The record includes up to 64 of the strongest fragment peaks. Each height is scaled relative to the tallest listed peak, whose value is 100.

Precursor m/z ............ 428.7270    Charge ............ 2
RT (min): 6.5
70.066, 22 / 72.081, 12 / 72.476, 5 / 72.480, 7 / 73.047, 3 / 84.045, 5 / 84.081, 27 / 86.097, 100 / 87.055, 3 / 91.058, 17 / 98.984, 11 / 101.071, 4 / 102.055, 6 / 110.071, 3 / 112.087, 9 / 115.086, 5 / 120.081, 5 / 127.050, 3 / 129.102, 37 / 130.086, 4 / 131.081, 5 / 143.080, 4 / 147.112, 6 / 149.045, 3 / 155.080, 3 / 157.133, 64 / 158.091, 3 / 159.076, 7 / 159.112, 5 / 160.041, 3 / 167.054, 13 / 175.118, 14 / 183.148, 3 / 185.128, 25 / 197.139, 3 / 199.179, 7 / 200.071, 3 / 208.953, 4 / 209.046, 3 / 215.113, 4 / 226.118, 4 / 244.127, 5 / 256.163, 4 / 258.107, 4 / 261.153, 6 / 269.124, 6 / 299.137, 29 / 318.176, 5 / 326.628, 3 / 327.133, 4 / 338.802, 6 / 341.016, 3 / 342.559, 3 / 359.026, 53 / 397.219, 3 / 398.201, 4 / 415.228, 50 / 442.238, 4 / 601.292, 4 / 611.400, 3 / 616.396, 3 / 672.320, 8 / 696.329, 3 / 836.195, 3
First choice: ALAADPGNK, probability 99%
Chemical formula: C36H61N11O13 | Theoretical neutral mass: 855.4450 Da | Mass error: -6.5 ppm | Explained intensity: 58% | Backbone bonds with an ion: 6 of 8 | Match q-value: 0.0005 | Taxon: Nitrospira moscoviensis
Peak identities: {"70.07": "imm(P)", "84.08": "imm(K-NH3)", "86.10": "imm(L/I)", "87.06": "imm(N)", "115.09": "AA-CO internal", "129.10": "y(1)-H2O+", "130.09": "y(1)-NH3+", "143.08": "AA internal", "147.11": "y(1)+", "155.08": "PG internal", "157.13": "a(2)+", "185.13": "b(2)+", "244.13": "y(2)-NH3+", "256.16": "b(3)+", "258.11": "AAD internal", "261.15": "y(2)+", "269.12": "PGN internal", "318.18": "y(3)+", "397.22": "y(4)-H2O+", "398.20": "y(4)-NH3+", "415.23": "y(4)+", "601.29": "y(6)+", "672.32": "y(7)+"}

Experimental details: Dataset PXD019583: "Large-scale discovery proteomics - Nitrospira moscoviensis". Sample origin: Nitrospira moscoviensis. Recorded for this sample: run type: fraction series; strain: M-1; genome: NZ_CP011801.1; material: cells; medium: NOB mineral salts medium with nitrite; setting: membrane bioreactor, steady state; extract: soluble protein fraction, high pH reversed-phase fractionated; fraction: high pH fraction 1. Peptides were produced with trypsin as the protease. Source instrument: Q Exactive.